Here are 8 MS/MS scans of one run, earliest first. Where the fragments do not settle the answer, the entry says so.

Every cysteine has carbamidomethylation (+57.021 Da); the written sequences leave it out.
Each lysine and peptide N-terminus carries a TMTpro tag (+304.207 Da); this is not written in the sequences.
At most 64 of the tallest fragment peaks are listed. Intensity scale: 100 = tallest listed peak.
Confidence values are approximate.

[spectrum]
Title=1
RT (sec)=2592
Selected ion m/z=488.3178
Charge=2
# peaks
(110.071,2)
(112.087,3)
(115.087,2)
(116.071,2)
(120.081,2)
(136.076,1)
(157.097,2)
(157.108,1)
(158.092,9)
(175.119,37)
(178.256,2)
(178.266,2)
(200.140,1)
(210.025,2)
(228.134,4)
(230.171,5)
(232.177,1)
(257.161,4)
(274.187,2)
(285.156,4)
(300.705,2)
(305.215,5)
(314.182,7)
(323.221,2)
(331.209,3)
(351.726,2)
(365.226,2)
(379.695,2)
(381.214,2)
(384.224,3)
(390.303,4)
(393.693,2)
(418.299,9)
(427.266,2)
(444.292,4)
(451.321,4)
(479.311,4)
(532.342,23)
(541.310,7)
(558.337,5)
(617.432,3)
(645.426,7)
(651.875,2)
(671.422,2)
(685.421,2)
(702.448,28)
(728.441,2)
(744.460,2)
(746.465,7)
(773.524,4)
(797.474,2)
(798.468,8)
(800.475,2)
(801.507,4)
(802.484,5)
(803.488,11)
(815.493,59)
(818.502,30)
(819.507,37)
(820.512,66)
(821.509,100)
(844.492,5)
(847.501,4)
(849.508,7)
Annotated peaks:
  175.119 y1
  274.187 y2
  331.209 y3
  444.292 y4
  558.337 y6
  418.299 b1
  532.342 b3
  645.426 b4
  702.448 b5
  157.108 y1-18
  158.092 y1-17
  257.161 y2-17
  314.182 y3-17
  427.266 y4-17
  541.310 y6-17
  390.303 a1
  617.432 a4
  479.311 parent-18(2+)
  228.134 GGI internal
  285.156 GGIG internal
  112.087 imm(R-17)
  305.215 intact tag
First choice: LGGIGVR [25%] / GLGIGVR [20%]
The peaks leave doubt about the order of one residue pair.

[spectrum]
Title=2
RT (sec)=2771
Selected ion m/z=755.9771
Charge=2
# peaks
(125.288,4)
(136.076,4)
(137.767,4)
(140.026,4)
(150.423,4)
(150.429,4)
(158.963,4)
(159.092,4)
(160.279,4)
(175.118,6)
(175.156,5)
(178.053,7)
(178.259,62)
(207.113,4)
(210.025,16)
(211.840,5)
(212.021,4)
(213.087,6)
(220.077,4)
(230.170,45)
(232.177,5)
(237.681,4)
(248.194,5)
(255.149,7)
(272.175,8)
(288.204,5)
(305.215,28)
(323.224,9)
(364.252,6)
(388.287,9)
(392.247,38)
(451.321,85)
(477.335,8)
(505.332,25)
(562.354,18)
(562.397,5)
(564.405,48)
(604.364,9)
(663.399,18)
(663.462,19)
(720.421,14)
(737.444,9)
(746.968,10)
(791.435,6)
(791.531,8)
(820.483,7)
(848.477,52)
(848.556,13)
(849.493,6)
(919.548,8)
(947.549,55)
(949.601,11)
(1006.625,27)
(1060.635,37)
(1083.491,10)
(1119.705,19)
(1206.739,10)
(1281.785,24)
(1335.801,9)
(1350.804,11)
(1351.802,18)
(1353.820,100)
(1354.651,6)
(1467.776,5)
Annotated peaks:
  451.321 y1
  564.405 y2
  791.531 y4
  1006.625 y6
  1119.705 y7
  392.247 b1
  505.332 b2
  720.421 b4
  947.549 b6
  1060.635 b7
  364.252 a1
  477.335 a2
  919.548 a6
  746.968 parent-18(2+)
  305.215 intact tag
First choice: SISQNLLK [45%]

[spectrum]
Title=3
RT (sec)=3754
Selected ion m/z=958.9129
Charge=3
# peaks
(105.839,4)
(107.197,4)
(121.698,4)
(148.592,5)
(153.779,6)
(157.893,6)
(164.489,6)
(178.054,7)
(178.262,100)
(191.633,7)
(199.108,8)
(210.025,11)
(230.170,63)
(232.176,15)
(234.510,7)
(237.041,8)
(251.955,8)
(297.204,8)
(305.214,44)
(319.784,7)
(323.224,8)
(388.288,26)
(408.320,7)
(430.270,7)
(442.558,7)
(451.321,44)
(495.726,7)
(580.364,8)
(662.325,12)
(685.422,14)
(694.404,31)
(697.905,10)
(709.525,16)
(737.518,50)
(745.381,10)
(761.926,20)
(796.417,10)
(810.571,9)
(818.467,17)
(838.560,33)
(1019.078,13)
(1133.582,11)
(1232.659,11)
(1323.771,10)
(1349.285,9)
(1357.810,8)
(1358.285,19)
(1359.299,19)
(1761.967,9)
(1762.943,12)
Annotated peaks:
  451.321 y1
  580.364 y2
  694.404 y3
  1019.078 y12(2+)
  737.518 b1
  838.560 b2
  761.926 b8(2+)
  818.467 b9(2+)
  709.525 a1
  810.571 a2
  305.214 intact tag
First choice: KTPPTMEEILKNEK [90%]
Share of listed intensity explained: 36%; Protein match: NADH dehydrogenase [ubiquinone] 1 alpha subcomplex assembly factor 2 (Ndufaf2, Q59J78); Organism: Mus musculus

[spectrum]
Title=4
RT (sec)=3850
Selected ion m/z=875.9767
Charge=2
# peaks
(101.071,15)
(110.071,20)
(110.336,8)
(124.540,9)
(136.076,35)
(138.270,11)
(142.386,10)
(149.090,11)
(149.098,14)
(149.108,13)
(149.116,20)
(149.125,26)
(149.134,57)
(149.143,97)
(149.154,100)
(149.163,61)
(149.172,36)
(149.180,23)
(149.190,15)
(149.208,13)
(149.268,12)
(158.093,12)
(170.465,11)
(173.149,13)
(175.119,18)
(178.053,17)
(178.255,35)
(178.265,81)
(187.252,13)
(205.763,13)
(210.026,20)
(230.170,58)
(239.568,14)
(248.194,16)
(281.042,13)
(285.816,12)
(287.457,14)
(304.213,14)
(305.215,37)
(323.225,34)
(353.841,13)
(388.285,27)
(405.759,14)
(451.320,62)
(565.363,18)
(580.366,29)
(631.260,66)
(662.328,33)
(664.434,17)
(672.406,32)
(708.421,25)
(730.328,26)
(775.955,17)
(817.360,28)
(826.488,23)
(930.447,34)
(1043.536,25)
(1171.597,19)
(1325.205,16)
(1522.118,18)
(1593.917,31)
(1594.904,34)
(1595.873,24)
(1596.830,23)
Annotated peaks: no assignments
First choice: unknown

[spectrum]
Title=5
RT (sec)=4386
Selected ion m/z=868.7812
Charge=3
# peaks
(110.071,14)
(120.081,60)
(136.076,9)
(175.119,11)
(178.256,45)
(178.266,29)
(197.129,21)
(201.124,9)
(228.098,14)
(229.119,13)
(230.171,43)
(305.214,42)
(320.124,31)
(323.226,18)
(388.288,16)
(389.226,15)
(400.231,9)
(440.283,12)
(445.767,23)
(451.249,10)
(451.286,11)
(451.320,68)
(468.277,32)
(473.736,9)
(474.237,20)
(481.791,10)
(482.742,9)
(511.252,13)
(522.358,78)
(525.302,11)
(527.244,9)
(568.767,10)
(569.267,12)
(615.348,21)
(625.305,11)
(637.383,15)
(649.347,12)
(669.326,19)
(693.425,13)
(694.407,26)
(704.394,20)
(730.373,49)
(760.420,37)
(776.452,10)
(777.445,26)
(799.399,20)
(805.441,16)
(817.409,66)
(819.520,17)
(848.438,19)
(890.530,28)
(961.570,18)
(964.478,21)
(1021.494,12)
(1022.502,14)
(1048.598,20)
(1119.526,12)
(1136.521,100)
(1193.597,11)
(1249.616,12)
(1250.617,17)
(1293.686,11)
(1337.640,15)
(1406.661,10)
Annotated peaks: no assignments
First choice: no confident match
Seems to contain ions of: YFDSFGDLSSASAIM[Oxidation]GNAK, charge 3, m/z 869.11; its peaks: y1 451.320, y2 522.358, b2 615.348, y4 693.425, b3 730.373, b4 817.409, b5 964.478, b6 1021.494, b7 1136.521

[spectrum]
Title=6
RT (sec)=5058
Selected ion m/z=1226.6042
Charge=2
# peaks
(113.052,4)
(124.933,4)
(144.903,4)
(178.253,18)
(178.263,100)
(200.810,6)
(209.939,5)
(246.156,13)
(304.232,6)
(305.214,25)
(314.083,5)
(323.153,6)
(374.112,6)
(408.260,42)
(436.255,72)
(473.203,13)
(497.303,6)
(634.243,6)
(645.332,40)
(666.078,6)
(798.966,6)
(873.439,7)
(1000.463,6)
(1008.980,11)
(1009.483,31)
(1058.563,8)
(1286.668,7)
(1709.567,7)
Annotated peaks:
  246.156 y2
  645.332 y6
  873.439 y8
  1286.668 y12
  1008.980 y18(2+)
  436.255 b1
  1000.463 y18-17(2+)
  408.260 a1
  473.203 PPYD internal
  305.214 intact tag
First choice: MPPYDEETQAIIDAAQEAR [90%]
Share of listed intensity explained: 50%; Protein match: Glucosidase 2 subunit beta (Prkcsh, O08795); Organism: Mus musculus

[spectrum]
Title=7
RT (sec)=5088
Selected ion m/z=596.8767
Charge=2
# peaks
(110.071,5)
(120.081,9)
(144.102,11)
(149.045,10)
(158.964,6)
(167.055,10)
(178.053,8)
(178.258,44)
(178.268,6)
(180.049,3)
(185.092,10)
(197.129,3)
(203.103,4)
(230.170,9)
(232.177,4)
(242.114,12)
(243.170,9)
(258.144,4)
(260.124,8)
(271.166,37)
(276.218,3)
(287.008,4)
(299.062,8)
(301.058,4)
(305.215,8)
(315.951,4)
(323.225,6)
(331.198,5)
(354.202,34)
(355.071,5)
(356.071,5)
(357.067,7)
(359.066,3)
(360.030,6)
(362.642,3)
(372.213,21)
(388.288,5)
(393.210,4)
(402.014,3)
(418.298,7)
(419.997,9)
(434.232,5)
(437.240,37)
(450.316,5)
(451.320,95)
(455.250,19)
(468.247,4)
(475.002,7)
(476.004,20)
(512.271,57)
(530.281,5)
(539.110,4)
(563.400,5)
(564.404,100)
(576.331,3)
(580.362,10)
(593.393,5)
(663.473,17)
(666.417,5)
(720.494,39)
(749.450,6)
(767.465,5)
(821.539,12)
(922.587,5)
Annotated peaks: no assignments
First choice: none found

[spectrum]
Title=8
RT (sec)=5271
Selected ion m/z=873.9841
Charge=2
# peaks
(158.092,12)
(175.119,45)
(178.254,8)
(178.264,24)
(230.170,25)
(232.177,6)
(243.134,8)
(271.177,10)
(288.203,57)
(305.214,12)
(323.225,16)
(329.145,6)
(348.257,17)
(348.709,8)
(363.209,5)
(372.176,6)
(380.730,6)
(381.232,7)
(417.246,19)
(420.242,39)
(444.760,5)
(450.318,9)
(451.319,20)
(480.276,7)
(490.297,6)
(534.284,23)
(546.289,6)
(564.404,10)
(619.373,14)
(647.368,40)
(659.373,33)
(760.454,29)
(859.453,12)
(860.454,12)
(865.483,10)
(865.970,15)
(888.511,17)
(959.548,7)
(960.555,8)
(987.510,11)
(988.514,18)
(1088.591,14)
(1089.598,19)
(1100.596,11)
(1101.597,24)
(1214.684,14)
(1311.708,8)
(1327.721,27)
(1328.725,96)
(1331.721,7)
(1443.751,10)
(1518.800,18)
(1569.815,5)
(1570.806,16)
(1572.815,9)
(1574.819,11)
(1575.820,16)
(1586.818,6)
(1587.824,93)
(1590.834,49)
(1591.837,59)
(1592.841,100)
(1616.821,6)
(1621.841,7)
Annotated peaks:
  175.119 y1
  288.203 y2
  417.246 y3
  546.289 y4
  659.373 y5
  859.453 y7
  987.510 y8
  1100.596 y9
  1327.721 y11
  158.092 y1-17
  271.177 y2-17
  305.214 intact tag
  860.454 y7+i
  988.514 y8+i
  1101.597 y9+i
  1328.725 y11+i
First choice: NNLLQAELEELR picked at isotope +1 [90%]
Share of listed intensity explained: 32%

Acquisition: The origin of the sample is Mus musculus. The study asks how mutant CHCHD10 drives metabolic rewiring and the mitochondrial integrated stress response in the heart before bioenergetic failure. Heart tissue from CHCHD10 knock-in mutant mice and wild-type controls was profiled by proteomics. Recorded for this sample: material: heart. The enzyme used for digestion was trypsin. Data were collected with HCD fragmentation on Orbitrap Fusion Lumos.